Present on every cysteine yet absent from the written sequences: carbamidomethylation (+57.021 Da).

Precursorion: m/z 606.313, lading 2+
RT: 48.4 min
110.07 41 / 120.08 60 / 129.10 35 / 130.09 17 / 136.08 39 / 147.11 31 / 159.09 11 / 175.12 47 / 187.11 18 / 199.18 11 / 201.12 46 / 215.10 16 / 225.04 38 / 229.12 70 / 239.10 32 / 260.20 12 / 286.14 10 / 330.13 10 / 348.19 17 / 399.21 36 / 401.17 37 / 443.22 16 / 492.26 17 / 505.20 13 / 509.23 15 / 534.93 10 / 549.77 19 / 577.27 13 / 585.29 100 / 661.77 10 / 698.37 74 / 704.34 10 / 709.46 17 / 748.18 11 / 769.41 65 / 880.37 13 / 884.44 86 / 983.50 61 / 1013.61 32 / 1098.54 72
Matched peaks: y1 175.12; y3 399.21; y4 585.29; y5 698.37; y6 769.41; y7 884.44; y8 983.50; y8^2 492.26; y9 1098.54; y9^2 549.77; b2 229.12; b4 443.22; a2 201.12; internal DV-CO 187.11; internal DV 215.10; internal VDA 286.14; internal DVD 330.13; internal DVDA 401.17; immonium H 110.07; immonium W 159.09
Sequences that fit:
- IDVDALWSHR	99%
Modifications: none
Formula: C54H82N16O16
Intensity explained: 66%
From protein: Uncharacterized protein KIAA1671 (KIAA1671, Q9BY89)
Location: 1125-1134
Taxon: Homo sapiens
Measured neutral mass: 1210.611 Da
Residues whose order the peaks leave open: S8-H9

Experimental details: The sample is from Homo sapiens. These are HCD spectra.